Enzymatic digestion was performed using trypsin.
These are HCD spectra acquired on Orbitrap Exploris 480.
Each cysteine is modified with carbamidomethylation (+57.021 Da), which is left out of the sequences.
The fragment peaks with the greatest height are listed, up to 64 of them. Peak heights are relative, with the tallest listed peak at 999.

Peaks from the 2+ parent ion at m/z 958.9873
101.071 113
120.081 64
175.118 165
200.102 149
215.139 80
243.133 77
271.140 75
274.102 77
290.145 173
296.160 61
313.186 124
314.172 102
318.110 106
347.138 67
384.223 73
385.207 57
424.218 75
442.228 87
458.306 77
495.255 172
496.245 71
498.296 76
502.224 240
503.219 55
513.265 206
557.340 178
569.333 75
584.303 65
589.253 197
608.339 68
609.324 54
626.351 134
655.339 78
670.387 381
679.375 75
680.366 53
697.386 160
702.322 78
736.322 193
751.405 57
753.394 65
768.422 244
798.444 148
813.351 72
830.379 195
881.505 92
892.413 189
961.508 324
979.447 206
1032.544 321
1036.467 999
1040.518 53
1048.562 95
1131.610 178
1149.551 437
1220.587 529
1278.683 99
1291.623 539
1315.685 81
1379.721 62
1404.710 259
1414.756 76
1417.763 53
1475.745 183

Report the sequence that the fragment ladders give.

A neutral mass of 1915.960 Da follows from the precursor at m/z 958.9873 with charge 2+.

y ions: C-terminus first, starting mass water plus a proton (19.018):
y1 175.118: +156.100 = R
y2 290.145: +115.027 = D
y4 502.224: +212.079 = maybe D + P; order not shown
y5 589.253: +87.029 = S
y6 736.322: +147.069 = F
y ion 892.413: +156.091 = maybe R, or G + V; order not shown
y ion 979.447: +87.034 = S
y ion 1036.467: +57.020 = G
y ion 1149.551: +113.084 = L/I
y ion 1220.587: +71.036 = A
y ion 1291.623: +71.036 = A
y ion 1404.710: +113.087 = L/I
y ion 1475.745: +71.035 = A
Interval from the last y ion to the full peptide (MH+): 441.22 = unidentified residues

The b series goes from the N-terminus, and its starting value is a proton (1.007):
b2 243.133: +242.126 = maybe E + L/I, or K + N; order not shown
b3 314.172: +71.039 = A
b4 442.228: +128.056 = Q
b5 513.265: +71.037 = A
b6 626.351: +113.086 = L/I
b7 697.386: +71.035 = A
b8 768.422: +71.036 = A
b9 881.505: +113.083 = L/I

Together the steps give [242.126 Da]AQALAALGS[156.091 Da]FS[212.079 Da]DR, with each open stretch written as its mass. L = Leu or Ile.

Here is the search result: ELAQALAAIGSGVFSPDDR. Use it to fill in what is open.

- EL: calculated 242.127, observed 242.126
- GV: calculated 156.090, observed 156.091
- PD: calculated 212.080, observed 212.079
Total: 1915.964 Da calculated, 1915.960 Da from the precursor.

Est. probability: 0.99
Fragment matches: immonium Q 101.071 | immonium F 120.081 | y1 175.118 | int(AQ) 200.102 | a2 215.139 | b2 243.133 | int(AQA) 271.140 | y2 290.145 | b3-H2O 296.160 | int(LAQ) 313.186 | b3 314.172 | int(LAQA) 384.223 | b4-H2O 424.218 | b4 442.228 | b5-H2O 495.255 | y4 502.224 | b5 513.265 | y5 589.253 | b6-H2O 608.339 | b6-NH3 609.324 | b6 626.351 | b7-H2O 679.375 | b7 697.386 | y6 736.322 | b8 768.422 | b9 881.505 | y8 892.413 | y9 979.447 | y10 1036.467 | y11 1149.551 | y12 1220.587 | y13 1291.623 | y14 1404.710 | y15 1475.745